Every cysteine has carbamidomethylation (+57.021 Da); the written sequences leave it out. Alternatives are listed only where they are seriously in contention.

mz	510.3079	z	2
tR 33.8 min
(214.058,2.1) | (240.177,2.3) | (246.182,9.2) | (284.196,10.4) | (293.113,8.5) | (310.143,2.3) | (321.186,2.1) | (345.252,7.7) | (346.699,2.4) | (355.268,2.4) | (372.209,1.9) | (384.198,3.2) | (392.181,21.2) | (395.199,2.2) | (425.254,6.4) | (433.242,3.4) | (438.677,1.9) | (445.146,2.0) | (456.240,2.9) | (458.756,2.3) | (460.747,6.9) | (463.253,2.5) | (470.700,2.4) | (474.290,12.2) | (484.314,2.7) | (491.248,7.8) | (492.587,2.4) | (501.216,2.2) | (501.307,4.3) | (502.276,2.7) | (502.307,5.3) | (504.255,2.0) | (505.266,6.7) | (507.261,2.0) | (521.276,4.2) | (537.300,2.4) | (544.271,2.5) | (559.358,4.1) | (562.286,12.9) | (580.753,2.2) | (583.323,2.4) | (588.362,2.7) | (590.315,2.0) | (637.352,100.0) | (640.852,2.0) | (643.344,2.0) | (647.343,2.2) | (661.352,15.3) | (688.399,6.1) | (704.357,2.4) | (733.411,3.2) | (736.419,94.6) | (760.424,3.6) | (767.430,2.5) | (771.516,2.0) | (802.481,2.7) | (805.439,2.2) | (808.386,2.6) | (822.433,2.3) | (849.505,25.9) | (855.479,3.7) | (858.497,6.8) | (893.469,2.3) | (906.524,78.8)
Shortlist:
- LGLVYEVVK (0.99)
Formula: C49H82N10O13; Calculated monoisotopic mass: 1018.6063 Da; Backbone bonds with an ion: 6 of 8; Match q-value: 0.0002; From protein: TonB-dependent siderophore receptor (NU08_2515, A0A444VYG4); Protein positions: 545-553
Interpreted peaks:
ion	m/z
y5	637.352
y6	736.419
y8	906.524
y7	849.505
int. VYE	392.181
y4	474.290
b3	284.196
y2	246.182
int. YE	293.113
int. VYEV	491.248
int. LVYE	505.266
y7 2+	425.254
p-H2O 2+	501.307
int. GLVY	433.242

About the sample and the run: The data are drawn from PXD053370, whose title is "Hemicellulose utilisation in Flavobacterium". organism=Flavobacterium sp. F52. Conditions of this sample: material: whole cells; medium: minimal A medium with glucose. The digest was prepared with trypsin. Data acquired on Orbitrap Fusion.